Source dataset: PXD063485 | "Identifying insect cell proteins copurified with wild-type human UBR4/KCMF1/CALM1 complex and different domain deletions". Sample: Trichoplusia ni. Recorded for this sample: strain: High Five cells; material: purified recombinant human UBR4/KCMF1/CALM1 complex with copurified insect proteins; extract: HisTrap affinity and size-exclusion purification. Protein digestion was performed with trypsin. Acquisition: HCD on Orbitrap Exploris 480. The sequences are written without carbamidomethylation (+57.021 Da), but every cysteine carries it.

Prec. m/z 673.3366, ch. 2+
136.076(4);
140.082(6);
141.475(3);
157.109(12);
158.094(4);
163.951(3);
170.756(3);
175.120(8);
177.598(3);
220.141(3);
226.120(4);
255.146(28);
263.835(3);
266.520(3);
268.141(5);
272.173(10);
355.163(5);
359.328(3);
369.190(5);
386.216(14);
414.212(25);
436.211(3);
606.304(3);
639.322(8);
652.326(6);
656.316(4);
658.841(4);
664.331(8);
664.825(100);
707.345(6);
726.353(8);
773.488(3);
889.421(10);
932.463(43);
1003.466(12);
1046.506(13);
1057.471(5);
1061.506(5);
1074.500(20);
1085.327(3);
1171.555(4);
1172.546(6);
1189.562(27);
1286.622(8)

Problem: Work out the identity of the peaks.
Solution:
mz,ion
175.120,y1+
272.173,y2+
707.345,y6+
932.463,y8+
1061.506,y9+
1189.562,y10+
414.212,b3+
639.322,b5+
726.353,b6+
889.421,b7+
1003.466,b8+
1074.500,b9+
1171.555,b10+
157.109,y1-H2O+
158.094,y1-NH3+
255.146,y2-NH3+
1172.546,y10-NH3+
268.141,b2-NH3+
436.211,b7-H2O++
1057.471,b9-NH3+
386.216,a3+
1046.506,a9+
664.331,p-H2O++
664.825,p-NH3++
226.120,int(PQ)
355.163,int(QEP)
136.076,immonium Y

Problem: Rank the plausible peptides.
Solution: RQEPQSYNAPR (prob. 99%)

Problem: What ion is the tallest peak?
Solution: For m/z 664.825, the assignment is p-NH3++: the whole peptide after loss of ammonia.

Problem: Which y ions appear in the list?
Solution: y1, y2, y6, y8, y9 and y10.

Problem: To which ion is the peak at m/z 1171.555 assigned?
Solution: The ion b10+ gives the peak at m/z 1171.555; it corresponds to the first 10 residues (RQEPQSYNAP), charge 1+.